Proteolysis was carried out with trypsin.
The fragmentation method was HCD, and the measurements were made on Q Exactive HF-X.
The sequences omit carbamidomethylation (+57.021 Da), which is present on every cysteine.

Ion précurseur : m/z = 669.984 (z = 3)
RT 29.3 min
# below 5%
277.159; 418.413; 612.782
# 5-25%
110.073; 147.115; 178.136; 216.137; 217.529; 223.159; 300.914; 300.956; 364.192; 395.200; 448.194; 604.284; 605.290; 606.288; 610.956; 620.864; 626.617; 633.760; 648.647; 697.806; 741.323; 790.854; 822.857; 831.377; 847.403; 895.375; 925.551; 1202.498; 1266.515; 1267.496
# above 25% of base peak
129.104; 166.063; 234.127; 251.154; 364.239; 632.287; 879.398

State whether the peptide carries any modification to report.
Yes, it carries oxidation on M14.

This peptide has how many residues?
16 residues in total.

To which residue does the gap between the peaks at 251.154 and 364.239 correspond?
The spacing comes out at 113.085. That corresponds to leucine or isoleucine (L/I), residue mass 113.084.

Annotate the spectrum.
147.115 is y_1, 395.200 is y_3, 895.375 is y_7, 448.194 is y_7^2+, 1266.515 is y_10, 633.760 is y_10^2+, 697.806 is y_11^2+, 741.323 is y_12^2+, 822.857 is y_13^2+, 879.398 is y_14^2+, 632.287 is y_15^3+, 251.154 is b_2, 364.239 is b_3, 129.104 is y_1-H2O, 831.377 is y_7-CH4SO, 790.854 is y_13-CH4SO^2+, 847.403 is y_14-CH4SO^2+, 223.159 is a_2, 648.647 is precursor-CH4SO^3+, 216.137 is SK internal, 277.159 is LY internal, 364.192 is LYS internal, 110.073 is immonium H

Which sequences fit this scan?
IHLYSKPNCPQCDM(ox)TK
Certainty: secure, 99%